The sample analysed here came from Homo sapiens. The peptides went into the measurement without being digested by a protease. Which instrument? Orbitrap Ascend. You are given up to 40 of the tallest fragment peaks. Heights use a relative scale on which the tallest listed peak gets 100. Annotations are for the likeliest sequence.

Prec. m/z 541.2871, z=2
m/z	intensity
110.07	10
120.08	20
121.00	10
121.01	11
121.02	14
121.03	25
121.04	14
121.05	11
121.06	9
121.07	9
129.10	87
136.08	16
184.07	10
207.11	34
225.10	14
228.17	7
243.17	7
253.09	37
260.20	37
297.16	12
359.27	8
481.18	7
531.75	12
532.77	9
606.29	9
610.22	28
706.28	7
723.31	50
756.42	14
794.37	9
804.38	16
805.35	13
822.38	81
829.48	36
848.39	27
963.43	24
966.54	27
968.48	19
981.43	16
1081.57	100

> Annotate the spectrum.
260.20 [y2 +KI]; 359.27 [y3 +V]; 829.48 [y7]; 966.54 [y8 +H]; 253.09 [b2 +DH]; 481.18 [b4 +NN]; 610.22 [b5 +E]; 723.31 [b6 +I]; 822.38 [b7 +V]; 243.17 [y2-NH3]; 706.28 [b6-NH3]; 805.35 [b7-NH3]; 225.10 [a2]; 532.77 [p-NH3++]; 1081.57 [p]; 228.17 [internal VK]; 110.07 [imm H]

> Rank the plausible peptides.
* DHNNEIVKI (confident, 99%)

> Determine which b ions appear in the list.
b2, b4, b5, b6 and b7.